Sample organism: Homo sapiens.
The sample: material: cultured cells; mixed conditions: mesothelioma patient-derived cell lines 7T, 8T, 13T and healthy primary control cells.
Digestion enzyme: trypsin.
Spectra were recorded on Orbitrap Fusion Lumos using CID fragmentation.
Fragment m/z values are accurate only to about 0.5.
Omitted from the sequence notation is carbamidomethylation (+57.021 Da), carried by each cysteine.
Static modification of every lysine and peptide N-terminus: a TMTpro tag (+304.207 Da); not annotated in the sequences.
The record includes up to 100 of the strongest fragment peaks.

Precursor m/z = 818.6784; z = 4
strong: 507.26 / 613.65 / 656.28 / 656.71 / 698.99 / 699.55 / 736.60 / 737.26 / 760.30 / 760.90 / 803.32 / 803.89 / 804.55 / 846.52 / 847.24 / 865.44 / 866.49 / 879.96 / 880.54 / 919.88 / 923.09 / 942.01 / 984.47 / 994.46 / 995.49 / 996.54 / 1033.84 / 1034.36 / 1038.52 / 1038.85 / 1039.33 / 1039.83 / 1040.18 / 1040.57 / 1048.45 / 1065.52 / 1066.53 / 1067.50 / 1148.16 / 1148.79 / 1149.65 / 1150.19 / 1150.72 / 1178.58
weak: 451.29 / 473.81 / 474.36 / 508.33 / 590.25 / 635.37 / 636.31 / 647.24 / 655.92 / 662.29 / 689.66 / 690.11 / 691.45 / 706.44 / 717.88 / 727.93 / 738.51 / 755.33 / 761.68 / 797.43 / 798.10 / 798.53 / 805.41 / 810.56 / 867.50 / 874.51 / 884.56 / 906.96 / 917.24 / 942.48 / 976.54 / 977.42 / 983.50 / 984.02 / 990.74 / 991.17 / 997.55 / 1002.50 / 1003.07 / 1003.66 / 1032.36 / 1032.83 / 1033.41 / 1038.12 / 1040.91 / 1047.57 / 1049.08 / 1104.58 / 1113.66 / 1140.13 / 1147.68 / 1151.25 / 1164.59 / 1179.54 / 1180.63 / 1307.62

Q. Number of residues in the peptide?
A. Number of residues: 22.

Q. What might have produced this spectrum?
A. RLQEDKEQMAQQLAEETQGFQR
How sure: very high, 99%

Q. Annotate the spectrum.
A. 473.81: b5^2+ | 507.26: y4 | 508.33: y4 13C | 635.37: y5 | 656.28: b11^3+ | 698.99: b12^3+ | 717.88: y12^2+ | 736.60: y6 or b13^3+ | 760.30: b14^3+ | 846.52: b16^3+ | 865.44: y7 | 976.54: y8-H2O | 984.02: b11^2+ | 994.46: y8 | 1048.45: y9-NH3 | 1065.52: y9 | 1066.53: y9 13C | 1178.58: y10 | 1179.54: y10 13C

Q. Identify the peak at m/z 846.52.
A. m/z 846.52 is assigned as b16^3+, that is, the first 16 residues (RLQEDKEQMAQQLAEE), charge 3+.

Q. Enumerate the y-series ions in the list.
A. y4, y5, y7, y8, y9, y10 and y12.

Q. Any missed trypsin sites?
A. 2; cleavage was missed after R1 and K6.